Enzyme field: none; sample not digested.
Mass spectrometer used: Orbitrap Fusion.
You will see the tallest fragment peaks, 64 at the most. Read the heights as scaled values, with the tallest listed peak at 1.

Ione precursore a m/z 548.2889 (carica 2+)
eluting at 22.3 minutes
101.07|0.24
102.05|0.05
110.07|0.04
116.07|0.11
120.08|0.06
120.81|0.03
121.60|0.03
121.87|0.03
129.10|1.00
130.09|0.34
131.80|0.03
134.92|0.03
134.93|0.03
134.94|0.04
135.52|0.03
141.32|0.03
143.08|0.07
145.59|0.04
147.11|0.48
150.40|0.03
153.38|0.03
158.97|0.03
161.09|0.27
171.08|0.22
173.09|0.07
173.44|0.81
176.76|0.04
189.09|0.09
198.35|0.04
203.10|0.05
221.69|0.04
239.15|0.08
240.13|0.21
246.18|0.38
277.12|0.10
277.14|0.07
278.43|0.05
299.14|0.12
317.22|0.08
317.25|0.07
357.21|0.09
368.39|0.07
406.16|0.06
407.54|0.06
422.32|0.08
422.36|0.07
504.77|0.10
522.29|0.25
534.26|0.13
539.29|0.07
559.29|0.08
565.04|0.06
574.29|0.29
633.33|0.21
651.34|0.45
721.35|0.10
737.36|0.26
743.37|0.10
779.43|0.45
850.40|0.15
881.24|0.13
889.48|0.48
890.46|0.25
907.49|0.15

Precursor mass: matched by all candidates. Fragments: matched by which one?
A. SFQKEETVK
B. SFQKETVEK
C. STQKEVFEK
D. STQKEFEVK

Final answer: D, STQKEFEVK. How many b and y ions match? 4 for A, 3 for B, 8 for C and 11 for D.

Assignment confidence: almost certain
Annotation: 147.11 [y_1] | 246.18 [y_2] | 522.29 [y_4] | 651.34 [y_5] | 779.43 [y_6] | 907.49 [y_7] | 504.77 [y_8++] | 189.09 [b_2] | 574.29 [b_5] | 721.35 [b_6] | 850.40 [b_7] | 129.10 [y_1-H2O] | 130.09 [y_1-NH3] | 357.21 [y_3-H2O] | 633.33 [y_5-H2O] | 889.48 [y_7-H2O] | 890.46 [y_7-NH3] | 171.08 [b_2-H2O] | 299.14 [b_3-H2O] | 161.09 [a_2] | 277.12 [internal EF] | 406.16 [internal EFE] | 534.26 [internal KEFE] | 101.07 [imm. Q] | 102.05 [imm. E] | 120.08 [imm. F]